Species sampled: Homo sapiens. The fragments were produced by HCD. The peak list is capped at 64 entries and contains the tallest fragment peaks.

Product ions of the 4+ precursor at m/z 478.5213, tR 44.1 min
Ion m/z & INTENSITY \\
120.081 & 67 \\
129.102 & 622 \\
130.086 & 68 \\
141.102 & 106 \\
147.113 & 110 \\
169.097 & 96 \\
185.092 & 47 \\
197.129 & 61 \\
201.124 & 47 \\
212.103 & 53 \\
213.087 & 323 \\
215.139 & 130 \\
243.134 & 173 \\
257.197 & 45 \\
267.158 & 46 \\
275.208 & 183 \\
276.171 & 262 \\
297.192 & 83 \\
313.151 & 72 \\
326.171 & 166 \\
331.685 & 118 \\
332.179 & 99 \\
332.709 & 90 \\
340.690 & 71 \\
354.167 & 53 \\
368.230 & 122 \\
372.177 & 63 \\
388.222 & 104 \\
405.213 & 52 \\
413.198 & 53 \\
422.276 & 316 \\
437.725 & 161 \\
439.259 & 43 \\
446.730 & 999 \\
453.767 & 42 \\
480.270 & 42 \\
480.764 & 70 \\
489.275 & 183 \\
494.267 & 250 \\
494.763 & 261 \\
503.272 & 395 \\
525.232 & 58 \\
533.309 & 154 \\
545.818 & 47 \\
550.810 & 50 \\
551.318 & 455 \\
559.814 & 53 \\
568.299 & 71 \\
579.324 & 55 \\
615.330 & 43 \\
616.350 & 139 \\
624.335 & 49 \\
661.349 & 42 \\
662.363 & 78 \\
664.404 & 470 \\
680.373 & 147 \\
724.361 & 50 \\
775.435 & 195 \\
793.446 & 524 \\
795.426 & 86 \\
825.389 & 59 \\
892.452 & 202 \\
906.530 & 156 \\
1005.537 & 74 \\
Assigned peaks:
120.081 → immonium F
129.102 → y1-H2O
130.086 → y1-NH3
141.102 → a2
147.113 → y1
169.097 → b2
185.092 → PD-CO internal
212.103 → PN internal
213.087 → PD internal
215.139 → LE-CO internal
243.134 → LE internal
257.197 → y2-H2O
267.158 → y4-H2O++
275.208 → y2
276.171 → FK internal
297.192 → b3
313.151 → PNT internal
326.171 → PDI internal
331.685 → b7-H2O++
332.179 → b7-NH3++
332.709 → y5++
340.690 → b7++
354.167 → EIE-H2O internal
368.230 → b4
372.177 → EIE internal
388.222 → y6-H2O++
405.213 → EFK internal
422.276 → y3
437.725 → b9-H2O++
446.730 → b9++
453.767 → y7++
494.267 → b10-H2O++
494.763 → b10-NH3++
503.272 → b10++
525.232 → PNTPD internal
533.309 → y4-H2O
550.810 → b11-H2O++
551.318 → y4
559.814 → b11++
568.299 → PDILE internal
579.324 → b6
615.330 → b12-H2O++
616.350 → y10++
624.335 → b12++
662.363 → b7-H2O
664.404 → y5
680.373 → b7
775.435 → y6-H2O
793.446 → y6
892.452 → b9
906.530 → y7
1005.537 → b10
Candidate: PAKAPNTPDILEIEFKK
Match confidence: 0.99
Elemental formula: C88H143N21O26
Error: +2.5 ppm
Organism: Homo sapiens
Observed mass: 1910.056 Da
Order taken from the database: P1-A2, P5-N6, P8-D9